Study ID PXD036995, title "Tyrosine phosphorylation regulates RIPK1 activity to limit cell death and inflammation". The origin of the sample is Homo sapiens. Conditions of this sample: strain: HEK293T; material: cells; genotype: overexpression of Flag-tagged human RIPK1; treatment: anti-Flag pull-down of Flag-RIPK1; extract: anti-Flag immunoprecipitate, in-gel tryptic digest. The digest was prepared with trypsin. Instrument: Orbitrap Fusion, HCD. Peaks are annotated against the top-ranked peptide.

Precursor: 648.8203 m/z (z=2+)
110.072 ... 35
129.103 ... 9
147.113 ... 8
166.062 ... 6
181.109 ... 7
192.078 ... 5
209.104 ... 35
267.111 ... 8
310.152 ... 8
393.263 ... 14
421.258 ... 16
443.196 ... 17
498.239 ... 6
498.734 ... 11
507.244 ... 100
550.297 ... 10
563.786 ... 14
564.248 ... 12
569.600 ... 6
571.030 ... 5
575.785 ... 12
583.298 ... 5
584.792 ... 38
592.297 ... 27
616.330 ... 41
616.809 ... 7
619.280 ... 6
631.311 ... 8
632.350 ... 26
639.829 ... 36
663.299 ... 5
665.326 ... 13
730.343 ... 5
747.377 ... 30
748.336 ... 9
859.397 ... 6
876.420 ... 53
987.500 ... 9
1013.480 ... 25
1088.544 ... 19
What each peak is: 616.330 -> y6 | 209.104 -> b2 | 110.072 -> imm(H) | 1088.544 -> y10 | 129.103 -> y1-H2O | 987.500 -> y9 | 147.113 -> y1 | 310.152 -> b3 | 181.109 -> a2 | 663.299 -> b6-H2O
Interpretation: AHTFSHPPSSTK
Chance of being right: 90%
Chemical formula: C57H85N17O18
Calculated mass: 1295.6258 Da
Precursor error: +0.2 ppm
Share of listed intensity explained: 25%
Bond coverage: 4 of 11
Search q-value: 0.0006
From protein: TBC1 domain family member 4 (TBC1D4, O60343)
Residues: 640-651
Order not shown by the fragments: A1-H2, F4-H6, P7-T11
Probable co-eluting peptide: LGIHEDSQNRK (2+, m/z 648.84): 421.258 -> b4 | 550.297 -> b5 | 632.350 -> y5 | 665.326 -> b6 | 747.377 -> y6 | 876.420 -> y7 | 1013.480 -> y8